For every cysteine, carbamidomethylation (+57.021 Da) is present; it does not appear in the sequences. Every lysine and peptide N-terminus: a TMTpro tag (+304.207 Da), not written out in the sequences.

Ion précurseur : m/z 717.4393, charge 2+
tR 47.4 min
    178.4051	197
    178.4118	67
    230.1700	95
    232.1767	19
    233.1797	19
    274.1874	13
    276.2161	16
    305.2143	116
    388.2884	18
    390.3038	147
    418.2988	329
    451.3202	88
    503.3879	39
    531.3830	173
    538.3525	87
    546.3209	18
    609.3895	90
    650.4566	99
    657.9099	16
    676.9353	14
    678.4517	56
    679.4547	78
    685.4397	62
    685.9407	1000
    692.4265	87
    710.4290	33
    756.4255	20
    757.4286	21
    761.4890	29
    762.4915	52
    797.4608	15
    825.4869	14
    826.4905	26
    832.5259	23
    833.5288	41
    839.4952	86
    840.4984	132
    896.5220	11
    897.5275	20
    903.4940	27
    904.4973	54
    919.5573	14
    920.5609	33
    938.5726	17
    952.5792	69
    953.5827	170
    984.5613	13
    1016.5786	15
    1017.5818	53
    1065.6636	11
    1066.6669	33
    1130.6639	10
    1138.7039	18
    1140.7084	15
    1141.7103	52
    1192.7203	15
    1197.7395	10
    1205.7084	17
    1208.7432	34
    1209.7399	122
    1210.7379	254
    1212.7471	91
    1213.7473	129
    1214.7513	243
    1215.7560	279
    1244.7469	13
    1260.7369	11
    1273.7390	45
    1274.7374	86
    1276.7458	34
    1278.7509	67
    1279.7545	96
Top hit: IIFM(+15.99)ASK
P(correct): 99%
Alternative assignments: none
Chemical formula: C54[13C]14H114N10[15N]4O16S | Intensity explained: 30% | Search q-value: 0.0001 | Source protein: FACT complex subunit SPT16 (SUPT16H, Q9Y5B9) | Residues: 73-79 | Taxon: Homo sapiens | Precursor neutral mass: 1432.864 Da | Order taken from the database: none
Assigned peaks:
intact tag: 305.2143
a1: 390.3038
b1: 418.2988
y1: 451.3202
a2: 503.3879
b2: 531.3830
y2: 538.3525
y3: 609.3895
a3: 650.4566
b3: 678.4517
precursor-64^2+: 685.4397
y4-64: 692.4265
y4: 756.4255
b4-64: 761.4890
b4: 825.4869
b5-64: 832.5259
y5-64: 839.4952
b5: 896.5220
y5: 903.4940
b6-64: 919.5573
y6-64: 952.5792
y6: 1016.5786

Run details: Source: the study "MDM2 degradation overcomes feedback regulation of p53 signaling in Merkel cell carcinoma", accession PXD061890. Sample organism: Homo sapiens. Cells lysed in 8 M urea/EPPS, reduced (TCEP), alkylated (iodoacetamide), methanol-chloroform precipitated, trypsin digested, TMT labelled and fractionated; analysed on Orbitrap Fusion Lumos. Peptides were generated by digestion with trypsin. Spectra were recorded on Orbitrap Fusion Lumos using HCD fragmentation.